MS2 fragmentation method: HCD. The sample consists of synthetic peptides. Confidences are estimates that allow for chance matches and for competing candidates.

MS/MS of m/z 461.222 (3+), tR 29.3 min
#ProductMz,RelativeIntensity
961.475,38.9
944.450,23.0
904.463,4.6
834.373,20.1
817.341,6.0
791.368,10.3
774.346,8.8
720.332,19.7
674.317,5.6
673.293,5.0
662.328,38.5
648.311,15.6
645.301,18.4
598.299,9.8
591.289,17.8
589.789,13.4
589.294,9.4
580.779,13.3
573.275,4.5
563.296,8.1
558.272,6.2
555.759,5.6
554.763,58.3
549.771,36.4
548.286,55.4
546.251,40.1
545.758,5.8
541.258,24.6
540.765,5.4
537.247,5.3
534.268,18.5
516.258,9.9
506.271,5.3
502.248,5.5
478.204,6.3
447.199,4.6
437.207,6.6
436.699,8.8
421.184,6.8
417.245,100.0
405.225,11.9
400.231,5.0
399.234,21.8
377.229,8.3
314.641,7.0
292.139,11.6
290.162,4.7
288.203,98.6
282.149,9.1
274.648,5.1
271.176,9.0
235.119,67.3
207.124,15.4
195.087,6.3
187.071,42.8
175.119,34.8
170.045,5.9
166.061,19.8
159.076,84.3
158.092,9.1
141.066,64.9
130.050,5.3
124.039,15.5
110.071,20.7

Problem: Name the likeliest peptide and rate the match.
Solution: GEPHGLENMELR
Assignment confidence: very strong

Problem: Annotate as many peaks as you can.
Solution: imm(H) (110.071) | y1-NH3 (158.092) | a2 (159.076) | y1 (175.119) | b2 (187.071) | int. HG (195.087) | int. PH-CO (207.124) | int. PH (235.119) | y2-NH3 (271.176) | y4++ (274.648) | y2 (288.203) | int. PHG (292.139) | y3-H2O (399.234) | int. PHGL (405.225) | y3 (417.245) | b4 (421.184) | b5 (478.204) | int. PHGLE (534.268) | y9-H2O++ (540.765) | y9-NH3++ (541.258) | y4 (548.286) | y9++ (549.771) | a6 (563.296) | b6-H2O (573.275) | y10-H2O++ (589.294) | y10-NH3++ (589.789) | b6 (591.289) | y10++ (598.299) | y5-NH3 (645.301) | int. PHGLEN (648.311) | y5 (662.328) | b7 (720.332) | y6-NH3 (774.346) | y6 (791.368) | b8-NH3 (817.341) | b8 (834.373) | y7 (904.463) | y8-NH3 (944.450) | y8 (961.475)

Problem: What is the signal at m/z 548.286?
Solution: m/z 548.286 corresponds to y4, i.e. the last 4 residues (MELR), charge 1+.

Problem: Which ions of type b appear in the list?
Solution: b2, b4, b5, b6, b7 and b8.

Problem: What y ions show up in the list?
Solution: y1, y2, y3, y4, y5, y6, y7, y8, y9 and y10.